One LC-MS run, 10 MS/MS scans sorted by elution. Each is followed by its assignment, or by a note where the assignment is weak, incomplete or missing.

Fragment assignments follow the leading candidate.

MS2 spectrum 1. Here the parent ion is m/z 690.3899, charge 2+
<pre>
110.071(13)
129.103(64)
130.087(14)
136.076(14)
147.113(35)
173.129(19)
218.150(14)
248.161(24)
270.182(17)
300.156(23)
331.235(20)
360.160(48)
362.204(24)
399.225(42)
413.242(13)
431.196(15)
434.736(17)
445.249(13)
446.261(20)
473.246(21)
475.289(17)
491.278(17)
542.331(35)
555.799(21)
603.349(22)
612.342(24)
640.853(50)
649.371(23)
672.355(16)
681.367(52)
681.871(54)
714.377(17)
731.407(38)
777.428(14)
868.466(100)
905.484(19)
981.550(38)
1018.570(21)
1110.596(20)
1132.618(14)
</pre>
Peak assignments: 110.071: imm(H), 129.103: a2, 130.087: y1-NH3, 147.113: y1, 248.161: y2, 270.182: b3, 300.156: internal GLE, 362.204: y3, 399.225: b4, 413.242: internal GLEI, 434.736: y7++, 475.289: y4, 491.278: y8++, 555.799: y9++, 603.349: y5, 612.342: y10++, 640.853: y11++, 649.371: b6, 681.871: precursor-NH3++, 714.377: y6-NH3, 731.407: y6, 777.428: b7, 868.466: y7, 905.484: b8, 981.550: y8, 1018.570: b9, 1110.596: y9, 1132.618: b10
Match: VGLEIHQQLNTK (prob. 0.99)
Molecular formula: C60H102N18O19 | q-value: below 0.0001

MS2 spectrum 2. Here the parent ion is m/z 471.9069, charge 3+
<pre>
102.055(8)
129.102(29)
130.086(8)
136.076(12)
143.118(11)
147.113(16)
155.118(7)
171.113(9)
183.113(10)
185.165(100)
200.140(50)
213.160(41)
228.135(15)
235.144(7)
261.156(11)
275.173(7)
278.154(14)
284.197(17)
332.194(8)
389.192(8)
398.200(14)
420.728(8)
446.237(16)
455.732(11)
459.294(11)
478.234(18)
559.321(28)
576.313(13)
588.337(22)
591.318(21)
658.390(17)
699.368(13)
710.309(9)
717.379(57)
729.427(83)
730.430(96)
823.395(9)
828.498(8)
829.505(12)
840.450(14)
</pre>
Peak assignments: 102.055: imm(E), 129.102: y1-H2O, 130.086: y1-NH3, 147.113: y1, 278.154: y2, 478.234: y4, 591.318: y5, 710.309: b6, 823.395: b7
Match: HKEEEGLLAEMK (prob. 0.90)
Molecular formula: C60H100N16O21S | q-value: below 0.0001
Another precursor seems to contribute: LVAVLNANK (2+, m/z 471.29): 213.160: b2, 261.156: y2, 284.197: b3, 332.194: y3, 446.237: y4, 559.321: y5, 658.390: y6, 729.427: y7, 828.498: y8

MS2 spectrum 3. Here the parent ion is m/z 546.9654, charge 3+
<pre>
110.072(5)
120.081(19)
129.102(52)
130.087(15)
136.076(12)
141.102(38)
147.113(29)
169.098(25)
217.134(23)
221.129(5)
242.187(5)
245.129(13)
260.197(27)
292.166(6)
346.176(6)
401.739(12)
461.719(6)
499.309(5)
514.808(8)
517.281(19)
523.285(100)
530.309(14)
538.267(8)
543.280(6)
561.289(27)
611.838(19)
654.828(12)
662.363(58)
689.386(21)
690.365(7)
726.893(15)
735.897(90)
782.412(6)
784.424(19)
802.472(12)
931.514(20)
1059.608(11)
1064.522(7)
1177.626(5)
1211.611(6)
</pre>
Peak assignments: 120.081: imm(F), 129.102: y1-H2O, 130.087: y1-NH3, 136.076: imm(Y), 141.102: a2, 147.113: y1, 169.098: b2, 217.134: internal PF-CO, 242.187: y2-H2O, 245.129: internal PF, 260.197: y2, 292.166: internal YK, 346.176: b6-NH3++, 401.739: y7++, 523.285: y13+++, 530.309: y9++, 543.280: y5-H2O, 561.289: y5, 611.838: y10++, 662.363: y11++, 689.386: y6, 690.365: b6-H2O, 726.893: y12-H2O++, 735.897: y12++, 784.424: y13++, 802.472: y7, 931.514: y8, 1059.608: y9
Match: APFTYKEIKGDEIK (prob. 0.99)
Molecular formula: C76H119N17O23 | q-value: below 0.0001

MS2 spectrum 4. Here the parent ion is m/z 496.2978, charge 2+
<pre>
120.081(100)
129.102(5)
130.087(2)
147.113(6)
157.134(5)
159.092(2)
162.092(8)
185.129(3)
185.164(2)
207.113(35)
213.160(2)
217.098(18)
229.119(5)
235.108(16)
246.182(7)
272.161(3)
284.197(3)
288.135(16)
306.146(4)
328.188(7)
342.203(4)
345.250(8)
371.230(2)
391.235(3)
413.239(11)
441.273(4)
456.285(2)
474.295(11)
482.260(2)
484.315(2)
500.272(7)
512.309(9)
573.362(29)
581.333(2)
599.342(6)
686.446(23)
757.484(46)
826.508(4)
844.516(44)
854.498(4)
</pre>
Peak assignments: 120.081: imm(F), 129.102: y1-H2O, 130.087: y1-NH3, 147.113: y1, 157.134: internal AI-CO, 185.129: internal AI, 185.164: internal IV-CO, 207.113: a2, 213.160: internal IV, 217.098: b2-H2O, 229.119: internal VE, 235.108: b2, 246.182: y2, 272.161: internal SAI, 284.197: internal AIV, 288.135: b3-H2O, 306.146: b3, 328.188: internal VEV, 342.203: internal IVE, 345.250: y3, 371.230: internal SAIV, 413.239: internal AIVE, 441.273: internal IVEV, 456.285: y4-H2O, 474.295: y4, 573.362: y5, 686.446: y6, 757.484: y7, 826.508: y8-H2O, 844.516: y8
Match: FSAIVEVVK (prob. 0.99)
Molecular formula: C47H78N10O13 | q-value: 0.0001

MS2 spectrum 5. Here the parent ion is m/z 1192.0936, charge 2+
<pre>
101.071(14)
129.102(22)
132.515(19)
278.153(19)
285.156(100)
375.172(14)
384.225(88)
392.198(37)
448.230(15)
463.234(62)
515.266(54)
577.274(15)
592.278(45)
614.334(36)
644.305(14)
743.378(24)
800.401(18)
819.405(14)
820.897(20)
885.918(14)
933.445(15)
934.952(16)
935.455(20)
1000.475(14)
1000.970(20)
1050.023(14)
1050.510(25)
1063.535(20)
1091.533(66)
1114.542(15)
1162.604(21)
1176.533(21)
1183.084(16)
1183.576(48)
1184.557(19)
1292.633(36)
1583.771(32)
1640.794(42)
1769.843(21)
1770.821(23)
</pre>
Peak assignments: 101.071: imm(Q), 129.102: a2, 278.153: y2, 285.156: b3, 375.172: y3-NH3, 384.225: b4, 392.198: y3, 463.234: y4, 515.266: b5, 592.278: y5, 614.334: b6, 743.378: b7, 800.401: b8, 819.405: y7, 820.897: y15++, 933.445: y8, 934.952: y17++, 935.455: y17++ isotope, 1000.475: y18++, 1000.970: y18++ isotope, 1063.535: a11, 1091.533: b11, 1176.533: y10-NH3, 1183.084: precursor-H2O++, 1183.576: precursor-NH3++, 1292.633: y11, 1583.771: y14, 1640.794: y15, 1769.843: y16
Match: GVQVMVEGPGHVPYNNIEANMK (prob. 0.90)
Molecular formula: C103H163N29O32S2 | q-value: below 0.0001

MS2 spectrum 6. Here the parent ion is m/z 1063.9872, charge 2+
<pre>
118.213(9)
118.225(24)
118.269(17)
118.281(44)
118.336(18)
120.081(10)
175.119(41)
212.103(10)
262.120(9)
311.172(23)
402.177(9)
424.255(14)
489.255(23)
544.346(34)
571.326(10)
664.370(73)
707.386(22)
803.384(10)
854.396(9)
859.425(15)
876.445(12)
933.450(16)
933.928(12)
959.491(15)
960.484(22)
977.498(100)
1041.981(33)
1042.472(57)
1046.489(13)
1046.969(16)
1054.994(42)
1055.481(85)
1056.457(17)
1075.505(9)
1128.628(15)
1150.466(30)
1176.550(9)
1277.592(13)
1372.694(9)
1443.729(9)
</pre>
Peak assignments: 120.081: imm(F), 175.119: y1, 262.120: b2, 402.177: b4-H2O, 664.370: y4, 854.396: y13++, 859.425: y6-NH3, 876.445: y6, 959.491: y7-H2O, 977.498: y7, 1055.481: precursor-NH3++, 1075.505: y8-NH3, 1150.466: b10, 1176.550: y9-NH3, 1277.592: y10-NH3
Match: FNGTYSYTTDTPDFWRR (prob. 0.90)
Molecular formula: C97H131N25O30 | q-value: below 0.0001

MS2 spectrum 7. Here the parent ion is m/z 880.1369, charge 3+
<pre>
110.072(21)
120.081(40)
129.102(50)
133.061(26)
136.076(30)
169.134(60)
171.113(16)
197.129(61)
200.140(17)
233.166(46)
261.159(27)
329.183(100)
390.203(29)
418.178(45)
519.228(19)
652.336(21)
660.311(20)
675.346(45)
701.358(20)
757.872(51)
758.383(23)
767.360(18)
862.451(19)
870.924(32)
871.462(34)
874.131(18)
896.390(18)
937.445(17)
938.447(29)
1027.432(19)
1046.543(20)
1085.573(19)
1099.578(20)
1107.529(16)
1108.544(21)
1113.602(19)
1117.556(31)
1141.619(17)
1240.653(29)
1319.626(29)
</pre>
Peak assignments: 120.081: imm(F), 133.061: y1, 136.076: imm(Y), 233.166: a2, 261.159: b2, 329.183: y3, 390.203: b3, 652.336: b5, 874.131: precursor-H2O+++, 1085.573: y10-NH3
Match: FIEYVLSEKGQEIVKNDGFLPVN (prob. 0.60)

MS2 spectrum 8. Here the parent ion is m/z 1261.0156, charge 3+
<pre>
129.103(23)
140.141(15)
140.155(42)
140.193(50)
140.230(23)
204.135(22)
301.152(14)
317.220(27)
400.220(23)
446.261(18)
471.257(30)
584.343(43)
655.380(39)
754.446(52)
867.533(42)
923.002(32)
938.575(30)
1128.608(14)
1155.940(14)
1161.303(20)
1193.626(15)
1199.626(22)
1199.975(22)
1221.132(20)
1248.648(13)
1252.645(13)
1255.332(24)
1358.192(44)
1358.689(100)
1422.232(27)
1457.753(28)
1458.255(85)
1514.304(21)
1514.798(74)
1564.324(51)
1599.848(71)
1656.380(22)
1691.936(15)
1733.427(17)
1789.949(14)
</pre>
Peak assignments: 129.103: y1-H2O, 204.135: y2, 301.152: b3, 317.220: y3, 400.220: b4, 446.261: y4, 471.257: b5, 584.343: b6, 655.380: b7, 754.446: b8, 867.533: b9, 923.002: y16++, 938.575: b10, 1255.332: precursor-NH3+++, 1358.192: y25++, 1358.689: y25++ isotope, 1422.232: y26++, 1457.753: y27++, 1458.255: y27++ isotope, 1514.304: y28++, 1514.798: y28++ isotope, 1789.949: y34-NH3++
Match: GKDVAIAVIAKGDLAAQAEDMGLTVIRQEELEELGK (prob. 0.90)
Molecular formula: C163H278N44O56S | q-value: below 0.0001

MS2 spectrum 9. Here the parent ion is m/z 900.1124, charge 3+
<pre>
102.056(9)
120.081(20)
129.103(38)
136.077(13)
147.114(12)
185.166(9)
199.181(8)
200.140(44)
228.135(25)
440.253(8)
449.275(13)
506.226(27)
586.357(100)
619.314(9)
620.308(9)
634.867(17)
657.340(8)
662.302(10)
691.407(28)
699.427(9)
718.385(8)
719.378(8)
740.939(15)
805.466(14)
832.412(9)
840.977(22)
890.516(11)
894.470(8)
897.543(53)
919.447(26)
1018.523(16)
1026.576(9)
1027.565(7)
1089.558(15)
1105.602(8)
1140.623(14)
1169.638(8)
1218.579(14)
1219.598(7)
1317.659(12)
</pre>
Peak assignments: 102.056: imm(E), 120.081: imm(F), 129.103: y1-H2O, 136.077: imm(Y), 147.114: y1, 200.140: a2, 228.135: b2, 440.253: internal TIPQ, 449.275: y8++, 506.226: b4, 586.357: y5, 619.314: b5, 718.385: b6, 897.543: y8, 1026.576: y9, 1140.623: y10
Match: NIYDIVEVGM(+15.99)MEFNEPTIPQTIK with an M+1 precursor (prob. 0.90)
Molecular formula: C120H189N27O39S2

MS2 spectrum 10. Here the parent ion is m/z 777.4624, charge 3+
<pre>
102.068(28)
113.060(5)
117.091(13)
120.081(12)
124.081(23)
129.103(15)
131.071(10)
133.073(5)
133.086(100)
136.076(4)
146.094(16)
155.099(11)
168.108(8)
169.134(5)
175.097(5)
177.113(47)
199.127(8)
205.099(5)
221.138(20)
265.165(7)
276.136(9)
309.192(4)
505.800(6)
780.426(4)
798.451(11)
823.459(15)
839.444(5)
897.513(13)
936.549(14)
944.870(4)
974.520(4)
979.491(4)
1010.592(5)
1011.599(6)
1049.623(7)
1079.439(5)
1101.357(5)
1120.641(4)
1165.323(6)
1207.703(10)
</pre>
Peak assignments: 120.081: imm(F), 129.103: y1-H2O, 177.113: b3-H2O++, 505.800: b10++, 780.426: b8-H2O, 798.451: b8, 823.459: y7, 897.513: b9, 936.549: y8, 1010.592: b10, 1011.599: b10 isotope, 1049.623: y9, 1120.641: y10, 1207.703: y11
Match: ELKADIAGVLLSAILSDTLLFK (prob. 0.90)
Molecular formula: C108H184N24O32 | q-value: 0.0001

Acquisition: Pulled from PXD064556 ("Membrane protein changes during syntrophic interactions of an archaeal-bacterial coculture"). Organisms in this study: Nitratidesulfovibrio vulgaris str. Hildenborough and Methanococcus maripaludis S2. Sample conditions: treatment: monoculture; material: whole cells; medium: CCMA medium, anaerobic, 37 °C; time: stationary phase. The proteins were cleaved with trypsin. Spectra were recorded on Orbitrap Exploris 480 using HCD fragmentation.